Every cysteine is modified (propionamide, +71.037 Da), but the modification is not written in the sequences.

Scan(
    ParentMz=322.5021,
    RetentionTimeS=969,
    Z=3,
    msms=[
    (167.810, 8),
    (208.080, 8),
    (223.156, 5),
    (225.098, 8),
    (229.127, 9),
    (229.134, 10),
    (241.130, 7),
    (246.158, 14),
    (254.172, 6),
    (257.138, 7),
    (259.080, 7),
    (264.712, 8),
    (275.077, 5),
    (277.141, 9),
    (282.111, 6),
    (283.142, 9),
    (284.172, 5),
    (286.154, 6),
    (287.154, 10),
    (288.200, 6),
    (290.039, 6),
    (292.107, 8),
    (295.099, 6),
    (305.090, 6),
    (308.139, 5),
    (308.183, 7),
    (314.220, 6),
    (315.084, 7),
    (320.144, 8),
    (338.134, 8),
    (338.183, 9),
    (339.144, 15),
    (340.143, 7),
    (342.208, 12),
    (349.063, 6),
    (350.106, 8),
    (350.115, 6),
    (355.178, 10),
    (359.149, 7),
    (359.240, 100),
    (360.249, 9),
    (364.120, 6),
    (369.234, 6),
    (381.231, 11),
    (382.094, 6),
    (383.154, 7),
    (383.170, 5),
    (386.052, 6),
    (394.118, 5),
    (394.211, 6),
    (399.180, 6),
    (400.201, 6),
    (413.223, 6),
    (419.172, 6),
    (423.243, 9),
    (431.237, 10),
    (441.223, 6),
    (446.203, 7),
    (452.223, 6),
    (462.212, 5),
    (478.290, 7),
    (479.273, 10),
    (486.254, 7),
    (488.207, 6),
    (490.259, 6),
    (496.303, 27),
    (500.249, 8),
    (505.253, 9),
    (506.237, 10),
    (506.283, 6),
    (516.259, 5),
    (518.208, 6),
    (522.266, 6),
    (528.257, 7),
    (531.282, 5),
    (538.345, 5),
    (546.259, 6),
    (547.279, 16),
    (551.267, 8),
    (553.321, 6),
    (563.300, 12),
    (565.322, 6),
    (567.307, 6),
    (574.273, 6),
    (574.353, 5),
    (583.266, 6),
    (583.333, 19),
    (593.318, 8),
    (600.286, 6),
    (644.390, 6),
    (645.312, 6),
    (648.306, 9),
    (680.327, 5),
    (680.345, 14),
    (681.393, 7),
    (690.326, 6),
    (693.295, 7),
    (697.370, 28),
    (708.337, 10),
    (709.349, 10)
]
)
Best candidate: RESSLM(ox)AR (confidence 0.55)
Peak annotations: 246.16: y2, 506.28: y4, 593.32: y5, 680.35: y6, 286.15: b2, 287.15: b5++, 229.13: y2-NH3, 355.18: b3-H2O

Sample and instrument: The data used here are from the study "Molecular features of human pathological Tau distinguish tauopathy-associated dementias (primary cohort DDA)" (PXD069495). Species: Homo sapiens. Experimental condition: material: cerebral cortex; clinical group: chronic traumatic encephalopathy; extract: sarkosyl-insoluble fraction. Protease for the digest: trypsin. What were the spectra measured on? timsTOF Pro.